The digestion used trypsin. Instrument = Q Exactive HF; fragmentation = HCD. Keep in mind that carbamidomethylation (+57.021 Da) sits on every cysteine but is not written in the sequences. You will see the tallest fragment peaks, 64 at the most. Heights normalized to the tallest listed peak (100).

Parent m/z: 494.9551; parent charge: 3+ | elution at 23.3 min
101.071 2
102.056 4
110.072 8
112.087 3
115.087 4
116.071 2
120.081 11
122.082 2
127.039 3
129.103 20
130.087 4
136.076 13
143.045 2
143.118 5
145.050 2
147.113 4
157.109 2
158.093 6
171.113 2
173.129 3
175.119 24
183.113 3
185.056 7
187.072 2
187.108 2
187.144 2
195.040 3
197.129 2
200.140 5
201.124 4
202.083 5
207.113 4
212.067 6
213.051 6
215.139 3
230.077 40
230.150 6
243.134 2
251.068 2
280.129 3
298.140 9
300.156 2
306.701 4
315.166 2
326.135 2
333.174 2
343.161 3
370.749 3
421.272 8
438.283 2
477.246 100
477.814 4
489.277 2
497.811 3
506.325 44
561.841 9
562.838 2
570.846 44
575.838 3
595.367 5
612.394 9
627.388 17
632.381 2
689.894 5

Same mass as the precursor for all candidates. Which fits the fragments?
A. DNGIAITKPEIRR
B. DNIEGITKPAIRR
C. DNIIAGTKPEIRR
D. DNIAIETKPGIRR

B, i.e. DNIEGITKPAIRR.

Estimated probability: 0.99
Fragment matches: y1 175.119, y5 612.394, y5(2+) 306.701, y6(2+) 370.749, y7(2+) 421.272, y8(2+) 477.814, y9(2+) 506.325, y10(2+) 570.846, y11(2+) 627.388, b2 230.077, b3 343.161, y1-H2O 157.109, y1-NH3 158.093, y5-NH3 595.367, y9-NH3(2+) 497.811, y10-H2O(2+) 561.841, b2-H2O 212.067, b2-NH3 213.051, b3-NH3 326.135, a2 202.083, a3 315.166, parent-NH3(3+) 489.277, int(GI-CO) 143.118, int(GI) 171.113, int(EG) 187.072, int(IT-CO) 187.144, int(IT-H2O) 197.129, int(IT) 215.139, int(TK) 230.150, int(IE) 243.134, int(IEG) 300.156, int(PAIR) 438.283, Imm-E 102.056, Imm-R-NH3 112.087